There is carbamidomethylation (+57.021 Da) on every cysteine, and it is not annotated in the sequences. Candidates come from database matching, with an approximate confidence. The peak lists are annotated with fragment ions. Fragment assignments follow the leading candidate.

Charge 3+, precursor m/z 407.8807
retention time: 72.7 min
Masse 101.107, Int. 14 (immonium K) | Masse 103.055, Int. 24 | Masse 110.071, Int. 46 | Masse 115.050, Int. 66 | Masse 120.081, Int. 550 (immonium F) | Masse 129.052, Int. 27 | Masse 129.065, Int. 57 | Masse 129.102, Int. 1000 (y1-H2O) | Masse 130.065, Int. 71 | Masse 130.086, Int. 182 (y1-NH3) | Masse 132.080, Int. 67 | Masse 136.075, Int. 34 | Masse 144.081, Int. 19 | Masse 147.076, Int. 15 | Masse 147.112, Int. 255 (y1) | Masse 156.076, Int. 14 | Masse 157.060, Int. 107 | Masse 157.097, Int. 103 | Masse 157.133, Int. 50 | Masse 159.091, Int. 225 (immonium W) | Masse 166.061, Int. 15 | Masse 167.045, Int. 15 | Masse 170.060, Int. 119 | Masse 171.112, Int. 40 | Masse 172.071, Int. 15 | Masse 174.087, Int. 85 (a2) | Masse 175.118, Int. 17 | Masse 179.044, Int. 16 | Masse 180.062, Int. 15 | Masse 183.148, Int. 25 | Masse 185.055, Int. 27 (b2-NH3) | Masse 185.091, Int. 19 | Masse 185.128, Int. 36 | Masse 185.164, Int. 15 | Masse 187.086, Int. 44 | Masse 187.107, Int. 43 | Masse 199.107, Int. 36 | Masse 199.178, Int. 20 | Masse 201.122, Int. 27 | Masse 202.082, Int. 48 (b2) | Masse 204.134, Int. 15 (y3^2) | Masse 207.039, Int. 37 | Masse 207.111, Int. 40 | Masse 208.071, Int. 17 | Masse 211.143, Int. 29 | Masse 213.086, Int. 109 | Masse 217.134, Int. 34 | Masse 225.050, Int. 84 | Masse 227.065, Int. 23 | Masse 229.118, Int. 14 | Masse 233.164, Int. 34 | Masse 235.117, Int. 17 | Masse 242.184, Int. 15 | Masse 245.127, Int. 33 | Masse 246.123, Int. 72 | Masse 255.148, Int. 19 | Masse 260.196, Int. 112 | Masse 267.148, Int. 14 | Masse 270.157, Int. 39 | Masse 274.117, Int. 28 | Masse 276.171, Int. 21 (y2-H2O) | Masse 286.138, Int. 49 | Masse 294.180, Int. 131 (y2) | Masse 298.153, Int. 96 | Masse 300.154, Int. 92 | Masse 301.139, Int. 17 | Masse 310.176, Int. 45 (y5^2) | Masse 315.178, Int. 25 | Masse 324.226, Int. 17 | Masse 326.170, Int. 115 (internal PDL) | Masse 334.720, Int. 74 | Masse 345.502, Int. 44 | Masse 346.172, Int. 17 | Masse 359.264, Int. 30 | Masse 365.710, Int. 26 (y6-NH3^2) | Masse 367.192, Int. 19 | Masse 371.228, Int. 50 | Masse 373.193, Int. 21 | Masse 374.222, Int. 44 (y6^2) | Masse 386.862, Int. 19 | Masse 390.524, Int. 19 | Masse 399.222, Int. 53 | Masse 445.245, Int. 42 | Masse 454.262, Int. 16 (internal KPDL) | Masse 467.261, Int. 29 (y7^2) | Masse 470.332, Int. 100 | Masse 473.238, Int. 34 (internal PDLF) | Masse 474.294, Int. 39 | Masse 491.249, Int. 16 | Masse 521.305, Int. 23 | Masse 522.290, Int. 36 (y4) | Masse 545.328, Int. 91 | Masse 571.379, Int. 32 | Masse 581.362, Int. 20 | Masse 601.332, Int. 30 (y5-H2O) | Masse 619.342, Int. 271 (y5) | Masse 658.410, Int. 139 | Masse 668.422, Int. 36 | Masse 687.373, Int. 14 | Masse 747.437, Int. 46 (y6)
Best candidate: NSSWKPDLFK, probability 0.99
Mods: none; Precursor mass error: +1.1 ppm; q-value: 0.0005; Measured neutral mass: 1220.620 Da; Order taken from the database: N1-S2

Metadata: organism=Saccharomycopsis capsularis. Cells scraped from sporulation plates; PreOmics iST lysis, reduction, alkylation, LysC/trypsin digestion, with or without iST fractionation; C18 nanoLC (60 or 180 min) on Q Exactive, data-dependent top-12 HCD. Conditions of this sample: strain: CBS 5064; material: cells; treatment: sporulation conditions; medium: YM agar; time: 24 days at 25 °C. Digestion: trypsin. Instrument used: Q Exactive. Fragmentation used: HCD.